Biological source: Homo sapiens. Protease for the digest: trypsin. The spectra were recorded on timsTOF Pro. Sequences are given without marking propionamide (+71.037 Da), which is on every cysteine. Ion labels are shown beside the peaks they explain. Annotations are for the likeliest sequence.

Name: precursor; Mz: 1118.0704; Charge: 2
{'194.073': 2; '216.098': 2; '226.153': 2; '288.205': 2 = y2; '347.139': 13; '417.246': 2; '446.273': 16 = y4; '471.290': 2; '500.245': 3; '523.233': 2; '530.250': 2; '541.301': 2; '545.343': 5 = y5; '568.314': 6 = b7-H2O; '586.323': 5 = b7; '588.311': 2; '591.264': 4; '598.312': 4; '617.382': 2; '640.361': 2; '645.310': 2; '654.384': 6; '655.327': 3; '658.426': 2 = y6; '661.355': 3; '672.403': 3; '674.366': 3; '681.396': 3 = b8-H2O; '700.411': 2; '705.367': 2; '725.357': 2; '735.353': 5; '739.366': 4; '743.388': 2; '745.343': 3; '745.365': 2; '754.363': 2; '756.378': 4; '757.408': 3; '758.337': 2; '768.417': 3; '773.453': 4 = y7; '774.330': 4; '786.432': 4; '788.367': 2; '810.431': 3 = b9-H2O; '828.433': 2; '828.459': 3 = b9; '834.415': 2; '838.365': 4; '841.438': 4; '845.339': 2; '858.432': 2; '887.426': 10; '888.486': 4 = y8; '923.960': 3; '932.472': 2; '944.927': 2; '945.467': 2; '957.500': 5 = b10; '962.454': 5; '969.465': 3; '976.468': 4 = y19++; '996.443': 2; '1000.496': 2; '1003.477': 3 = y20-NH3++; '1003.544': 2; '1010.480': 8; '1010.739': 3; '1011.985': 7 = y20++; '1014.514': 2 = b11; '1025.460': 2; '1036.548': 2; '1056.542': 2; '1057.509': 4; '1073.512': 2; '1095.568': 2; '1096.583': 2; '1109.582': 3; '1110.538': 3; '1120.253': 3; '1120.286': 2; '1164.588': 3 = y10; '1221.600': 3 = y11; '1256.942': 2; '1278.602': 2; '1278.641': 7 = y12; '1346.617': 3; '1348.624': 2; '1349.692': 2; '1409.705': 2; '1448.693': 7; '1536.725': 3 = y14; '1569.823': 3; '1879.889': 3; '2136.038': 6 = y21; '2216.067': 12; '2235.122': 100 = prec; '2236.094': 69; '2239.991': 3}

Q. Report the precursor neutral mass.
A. 2234.126 Da, from (m/z − 1.00728) × 2.

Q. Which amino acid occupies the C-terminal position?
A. R, arginine.

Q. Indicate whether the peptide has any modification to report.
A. The answer is no.

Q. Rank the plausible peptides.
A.
- VLAAGSSLEEGGEFDDLVSALR [99%]

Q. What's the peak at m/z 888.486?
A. The annotation at m/z 888.486 is y8, which stands for the last 8 residues (DDLVSALR), charge 1+.

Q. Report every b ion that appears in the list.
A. b7, b9, b10 and b11.